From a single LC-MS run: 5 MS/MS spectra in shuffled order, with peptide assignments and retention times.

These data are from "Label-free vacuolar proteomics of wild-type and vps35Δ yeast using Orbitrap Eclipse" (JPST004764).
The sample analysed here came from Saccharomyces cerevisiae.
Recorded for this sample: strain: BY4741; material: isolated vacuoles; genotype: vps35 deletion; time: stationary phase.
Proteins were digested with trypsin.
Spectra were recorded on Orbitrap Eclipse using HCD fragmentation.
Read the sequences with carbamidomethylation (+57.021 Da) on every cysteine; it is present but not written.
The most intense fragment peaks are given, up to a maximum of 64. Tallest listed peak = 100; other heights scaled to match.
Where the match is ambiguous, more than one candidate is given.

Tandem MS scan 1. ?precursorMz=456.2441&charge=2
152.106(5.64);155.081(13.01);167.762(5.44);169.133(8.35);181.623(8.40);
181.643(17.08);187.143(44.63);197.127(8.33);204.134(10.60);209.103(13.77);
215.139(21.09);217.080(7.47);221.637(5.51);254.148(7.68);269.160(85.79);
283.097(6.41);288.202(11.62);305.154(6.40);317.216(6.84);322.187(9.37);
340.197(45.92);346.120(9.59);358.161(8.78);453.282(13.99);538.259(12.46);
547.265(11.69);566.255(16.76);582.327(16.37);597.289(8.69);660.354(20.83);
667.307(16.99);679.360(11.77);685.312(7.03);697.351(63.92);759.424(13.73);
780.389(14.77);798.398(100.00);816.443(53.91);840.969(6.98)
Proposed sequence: ITDEIAHL
Confidence: 99%
Peak labels: 187.14 a2, 197.13 b2-H2O, 209.10 internal AH, 215.14 b2, 217.08 internal TD, 269.16 y2, 322.19 y3-H2O, 340.20 y3, 358.16 internal DEI, 453.28 y4, 582.33 y5, 697.35 y6, 780.39 b7, 798.40 y7
tR = 31.0 min

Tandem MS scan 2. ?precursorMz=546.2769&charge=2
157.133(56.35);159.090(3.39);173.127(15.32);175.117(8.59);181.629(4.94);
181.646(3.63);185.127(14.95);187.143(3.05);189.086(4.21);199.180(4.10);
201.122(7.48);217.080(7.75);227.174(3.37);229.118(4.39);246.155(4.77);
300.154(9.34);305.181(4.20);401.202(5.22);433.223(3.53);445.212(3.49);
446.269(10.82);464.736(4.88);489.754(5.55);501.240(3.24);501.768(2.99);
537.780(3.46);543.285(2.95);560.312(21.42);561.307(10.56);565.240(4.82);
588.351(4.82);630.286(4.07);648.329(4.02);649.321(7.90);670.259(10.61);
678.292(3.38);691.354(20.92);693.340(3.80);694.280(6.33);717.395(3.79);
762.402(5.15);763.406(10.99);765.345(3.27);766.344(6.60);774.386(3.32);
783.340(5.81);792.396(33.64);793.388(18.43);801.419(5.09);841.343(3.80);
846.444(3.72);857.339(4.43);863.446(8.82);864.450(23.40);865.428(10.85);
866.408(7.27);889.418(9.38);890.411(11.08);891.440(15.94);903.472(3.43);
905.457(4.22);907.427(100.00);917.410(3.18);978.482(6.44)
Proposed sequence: AIDTMNSIAR
Confidence: 99%
Peak labels: 157.13 a2, 173.13 internal SI-CO, 175.12 y1, 185.13 b2, 189.09 internal DT-CO, 201.12 internal SI, 217.08 internal DT, 229.12 internal ID, 246.16 y2, 300.15 b3, 401.20 b4, 445.21 y8-H2O^2, 446.27 y4, 543.29 y5-NH3, 560.31 y5, 691.35 y6, 774.39 y7-H2O, 792.40 y7, 889.42 y8-H2O, 890.41 y8-NH3, 907.43 y8
tR = 23.5 min

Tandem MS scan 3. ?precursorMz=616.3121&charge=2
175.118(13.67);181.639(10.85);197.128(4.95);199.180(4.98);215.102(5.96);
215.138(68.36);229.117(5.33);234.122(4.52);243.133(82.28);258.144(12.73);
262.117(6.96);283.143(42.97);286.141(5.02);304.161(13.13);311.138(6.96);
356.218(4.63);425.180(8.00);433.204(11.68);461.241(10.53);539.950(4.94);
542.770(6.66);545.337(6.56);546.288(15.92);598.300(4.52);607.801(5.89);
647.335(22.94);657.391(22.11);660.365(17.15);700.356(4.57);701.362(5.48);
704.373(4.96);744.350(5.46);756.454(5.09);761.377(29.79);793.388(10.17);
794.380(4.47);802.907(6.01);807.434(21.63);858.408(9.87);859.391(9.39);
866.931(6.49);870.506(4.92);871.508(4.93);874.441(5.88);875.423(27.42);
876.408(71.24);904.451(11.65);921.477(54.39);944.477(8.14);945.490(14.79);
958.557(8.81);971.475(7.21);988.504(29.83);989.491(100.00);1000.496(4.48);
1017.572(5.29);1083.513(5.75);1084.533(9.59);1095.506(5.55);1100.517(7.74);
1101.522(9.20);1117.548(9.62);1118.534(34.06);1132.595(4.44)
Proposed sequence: IEIN[Deamidated]NTLEER
Confidence: 98%
Peak labels: 175.12 y1, 215.14 a2, 229.12 internal IN[Deamidated], 243.13 b2, 304.16 y2, 356.22 b3, 433.20 y3, 546.29 y4, 607.80 p-NH3^2, 647.34 y5, 744.35 y6-NH3, 761.38 y6, 876.41 y7, 971.48 y8-H2O, 989.49 y8, 1100.52 y9-H2O, 1101.52 y9-H2O 13C, 1118.53 y9
tR = 30.1 min

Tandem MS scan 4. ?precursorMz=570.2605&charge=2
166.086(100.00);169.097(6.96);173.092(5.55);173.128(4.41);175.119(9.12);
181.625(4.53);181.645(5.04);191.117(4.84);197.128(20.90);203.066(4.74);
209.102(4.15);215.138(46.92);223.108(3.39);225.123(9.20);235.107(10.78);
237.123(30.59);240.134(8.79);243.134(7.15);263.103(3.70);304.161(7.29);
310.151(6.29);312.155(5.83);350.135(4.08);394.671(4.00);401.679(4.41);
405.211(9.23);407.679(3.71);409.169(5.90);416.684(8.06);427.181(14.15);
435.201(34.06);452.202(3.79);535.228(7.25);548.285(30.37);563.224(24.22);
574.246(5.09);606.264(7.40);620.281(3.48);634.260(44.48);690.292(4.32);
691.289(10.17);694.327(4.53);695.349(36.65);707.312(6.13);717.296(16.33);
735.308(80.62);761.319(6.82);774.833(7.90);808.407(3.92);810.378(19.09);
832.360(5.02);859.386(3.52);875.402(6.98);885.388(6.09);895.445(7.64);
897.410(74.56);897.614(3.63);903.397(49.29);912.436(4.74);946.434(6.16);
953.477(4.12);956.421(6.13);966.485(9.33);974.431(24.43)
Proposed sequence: DFYHATPAAF
Confidence: 99%
Peak labels: 166.09 y1, 169.10 internal PA, 173.09 internal AT, 209.10 internal HA, 235.11 a2, 237.12 y2, 240.13 internal PAA, 263.10 b2, 310.15 internal HAT, 405.21 y4, 407.68 b7-H2O^2, 416.68 b7^2, 452.20 b8^2, 535.23 a4, 563.22 b4, 606.26 a5, 634.26 b5, 707.31 a6, 717.30 b6-H2O, 735.31 b6, 832.36 b7, 875.40 a8, 885.39 b8-H2O, 903.40 b8, 946.43 a9, 956.42 b9-H2O, 974.43 b9
tR = 45.1 min

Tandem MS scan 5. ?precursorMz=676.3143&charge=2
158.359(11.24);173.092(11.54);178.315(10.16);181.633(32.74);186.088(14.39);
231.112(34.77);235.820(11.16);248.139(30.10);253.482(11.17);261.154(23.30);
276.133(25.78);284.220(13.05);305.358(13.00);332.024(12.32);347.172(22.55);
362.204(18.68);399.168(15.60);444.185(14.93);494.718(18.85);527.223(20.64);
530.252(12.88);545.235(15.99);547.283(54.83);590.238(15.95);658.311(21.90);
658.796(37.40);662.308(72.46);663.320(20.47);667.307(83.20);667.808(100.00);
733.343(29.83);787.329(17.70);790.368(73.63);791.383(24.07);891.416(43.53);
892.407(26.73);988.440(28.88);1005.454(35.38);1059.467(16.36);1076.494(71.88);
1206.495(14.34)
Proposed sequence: QFANTGAN[Deamidated]GQTNK
Confidence: 99%
Peak labels: 186.09 internal AN, 248.14 a2, 261.15 y2, 276.13 b2, 347.17 b3, 362.20 y3, 444.19 b4-NH3, 494.72 y10-NH3^2, 530.25 y5-NH3, 545.24 b5-NH3, 547.28 y5, 662.31 y6, 667.31 p-H2O^2, 667.81 p-H2O^2 13C, 733.34 y7, 787.33 b8-H2O, 790.37 y8, 891.42 y9, 988.44 y10-NH3, 1005.45 y10, 1059.47 y11-NH3, 1076.49 y11
tR = 10.4 min